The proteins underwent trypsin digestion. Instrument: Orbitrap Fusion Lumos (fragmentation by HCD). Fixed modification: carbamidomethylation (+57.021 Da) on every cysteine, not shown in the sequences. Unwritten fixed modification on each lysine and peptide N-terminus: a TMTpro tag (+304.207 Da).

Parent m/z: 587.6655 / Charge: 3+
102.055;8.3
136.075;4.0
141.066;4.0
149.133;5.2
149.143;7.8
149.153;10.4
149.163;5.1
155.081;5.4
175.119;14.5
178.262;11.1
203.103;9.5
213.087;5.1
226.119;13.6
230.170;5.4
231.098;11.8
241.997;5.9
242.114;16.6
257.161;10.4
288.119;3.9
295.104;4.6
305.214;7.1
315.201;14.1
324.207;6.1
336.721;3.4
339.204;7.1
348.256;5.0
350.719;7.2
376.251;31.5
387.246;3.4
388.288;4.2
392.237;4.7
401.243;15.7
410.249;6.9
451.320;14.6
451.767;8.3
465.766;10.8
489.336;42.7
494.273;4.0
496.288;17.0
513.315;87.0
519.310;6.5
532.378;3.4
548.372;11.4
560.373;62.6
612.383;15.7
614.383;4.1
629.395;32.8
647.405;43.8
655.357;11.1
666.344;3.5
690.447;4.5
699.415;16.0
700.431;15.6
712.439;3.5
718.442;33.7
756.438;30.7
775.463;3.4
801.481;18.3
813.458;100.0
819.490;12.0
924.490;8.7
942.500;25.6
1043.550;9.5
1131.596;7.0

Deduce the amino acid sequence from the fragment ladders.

In neutral form, the 3+ precursor at m/z 587.6655 has a mass of 1759.975 Da.

From the C-terminus, the y series, with water plus one proton (19.018) as its origin:
y1 175.119: +156.101 = R
y(n) 513.315: +338.196 = a gap, not read here
y(n) 612.383: +99.068 = V
y(n) 699.415: +87.032 = S
y(n) 756.438: +57.023 = G
y(n) 813.458: +57.020 = G
y(n) 942.500: +129.042 = E
y(n) 1043.550: +101.050 = T
Going from the last y ion to the whole peptide (MH+): 717.43 = a gap, not read here

Take a proton (1.007) as the start and read the b series from the N-terminus:
b1 376.251: +375.244 = A with the terminal +304.21
b2 489.336: +113.085 = L/I
b3 560.373: +71.037 = A
b4 647.405: +87.032 = S
b5 718.442: +71.037 = A
b6 819.490: +101.048 = T

These steps get as far as ALASATEGGSV<gap 338.196>R, leaving the gaps open. Each L may be isoleucine.

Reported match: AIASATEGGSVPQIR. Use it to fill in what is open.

338.196 = PQI (calculated 338.195)
The whole peptide comes to 1759.975 Da, against 1759.975 measured.

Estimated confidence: high, 99%
Interpreted peaks:
immonium E: 102.055
y1: 175.119
internal TE-CO: 203.103
internal TE-H2O: 213.087
internal PQ: 226.119
internal TE: 231.098
y4++: 257.161
internal TEG: 288.119
tag ion: 305.214
internal PQI: 339.204
a1: 348.256
b1: 376.251
b2: 489.336
y4-NH3: 496.288
y4: 513.315
a3: 532.378
b3: 560.373
y5: 612.383
b4-H2O: 629.395
b4: 647.405
a5: 690.447
y6: 699.415
b5-H2O: 700.431
b5: 718.442
y7: 756.438
b6-H2O: 801.481
y8: 813.458
b6: 819.490
y9-H2O: 924.490
y9: 942.500
y10: 1043.550
b10-H2O: 1131.596